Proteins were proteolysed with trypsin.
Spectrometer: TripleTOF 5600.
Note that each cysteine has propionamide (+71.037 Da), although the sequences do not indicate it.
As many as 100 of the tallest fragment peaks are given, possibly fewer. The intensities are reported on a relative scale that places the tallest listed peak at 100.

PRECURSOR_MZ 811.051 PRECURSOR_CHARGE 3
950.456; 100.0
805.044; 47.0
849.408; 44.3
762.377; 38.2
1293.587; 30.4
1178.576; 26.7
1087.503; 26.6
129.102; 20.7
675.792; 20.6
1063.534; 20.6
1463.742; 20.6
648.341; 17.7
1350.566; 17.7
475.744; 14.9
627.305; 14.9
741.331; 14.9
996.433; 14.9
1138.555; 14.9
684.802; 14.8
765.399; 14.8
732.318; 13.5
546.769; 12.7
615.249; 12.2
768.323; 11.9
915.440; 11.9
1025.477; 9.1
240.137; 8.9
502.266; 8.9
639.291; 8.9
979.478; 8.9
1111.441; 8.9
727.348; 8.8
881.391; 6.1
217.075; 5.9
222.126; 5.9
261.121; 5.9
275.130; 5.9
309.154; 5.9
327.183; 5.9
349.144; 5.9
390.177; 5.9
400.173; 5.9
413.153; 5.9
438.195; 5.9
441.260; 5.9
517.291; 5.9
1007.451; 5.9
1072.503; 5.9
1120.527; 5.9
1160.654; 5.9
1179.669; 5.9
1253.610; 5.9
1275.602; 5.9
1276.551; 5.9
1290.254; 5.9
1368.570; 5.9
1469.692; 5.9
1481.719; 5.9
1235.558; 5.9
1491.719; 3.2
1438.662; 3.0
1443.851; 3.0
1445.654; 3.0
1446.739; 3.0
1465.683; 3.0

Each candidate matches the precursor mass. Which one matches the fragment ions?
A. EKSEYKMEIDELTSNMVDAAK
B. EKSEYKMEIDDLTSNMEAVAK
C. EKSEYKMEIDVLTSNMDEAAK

B, namely EKSEYKMEIDDLTSNMEAVAK.

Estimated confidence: very high
Explained peaks: 950.456 y9 | 805.044 parent-H2O^3+ | 849.408 y8 | 762.377 y7 | 1293.587 y12 | 1178.576 y11 | 1087.503 y19^2+ | 129.102 y1-H2O | 675.792 b11-H2O^2+ | 1063.534 y10 | 648.341 y6 | 1350.566 b11-H2O | 741.331 b12^2+ | 1138.555 b9 | 684.802 b11^2+ | 1025.477 b8 | 240.137 b2-H2O | 502.266 internal-KMEI | 979.478 y17^2+ | 517.291 y5 | 1007.451 b8-H2O | 1120.527 b9-H2O | 1275.602 y12-H2O | 1276.551 y12-NH3 | 1235.558 b10-H2O